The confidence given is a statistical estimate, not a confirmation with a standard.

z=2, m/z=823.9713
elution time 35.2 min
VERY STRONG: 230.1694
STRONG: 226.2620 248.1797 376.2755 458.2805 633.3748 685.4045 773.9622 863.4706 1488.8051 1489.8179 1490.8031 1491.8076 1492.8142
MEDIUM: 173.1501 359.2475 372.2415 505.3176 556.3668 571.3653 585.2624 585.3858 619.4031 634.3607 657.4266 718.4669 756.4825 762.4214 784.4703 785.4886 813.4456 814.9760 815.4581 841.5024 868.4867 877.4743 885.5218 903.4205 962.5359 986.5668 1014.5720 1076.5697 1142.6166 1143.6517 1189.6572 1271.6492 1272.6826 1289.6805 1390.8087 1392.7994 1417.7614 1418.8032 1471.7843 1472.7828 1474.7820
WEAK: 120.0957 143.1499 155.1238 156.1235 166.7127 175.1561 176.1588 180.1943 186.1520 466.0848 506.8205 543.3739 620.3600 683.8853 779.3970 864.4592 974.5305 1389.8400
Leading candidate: [TMT6plex]-K[Succinyl]LNVTEQEK[TMT6plex]
How sure: probable, 90%
Modified residues: a TMT 6/10/11-plex tag on the N-terminus, succinylation on K1 and a TMT 6/10/11-plex tag on K9 | Calculated mass: 1645.9292 Da | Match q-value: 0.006 | Protein: Alpha-enolase (ENO1, P06733) | Organism: Homo sapiens
Interpreted peaks: cleaved tag (230.1694) | y1-NH3 (359.2475) | y1 (376.2755) | b1 (458.2805) | y2 (505.3176) | a2 (543.3739) | b2 (571.3653) | y3 (633.3748) | b3 (685.4045) | a4 (756.4825) | y4 (762.4214) | b4 (784.4703) | precursor-H2O 2+ (814.9760) | precursor-NH3 2+ (815.4581) | y5 (863.4706) | b5-NH3 (868.4867) | b5 (885.5218) | y6 (962.5359) | a6 (986.5668) | b6 (1014.5720) | y7 (1076.5697) | b7 (1142.6166) | y8 (1189.6572) | b8 (1271.6492)

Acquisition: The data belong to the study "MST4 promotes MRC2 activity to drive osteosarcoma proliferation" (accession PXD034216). Derived from Homo sapiens. Sample conditions: strain: SaOS-2; material: osteosarcoma cells; tmt mix: MST4 overexpression and empty vector control, three replicates each. Digestion protease: trypsin. For these measurements the instrument was Orbitrap Fusion and fragmentation was done by HCD.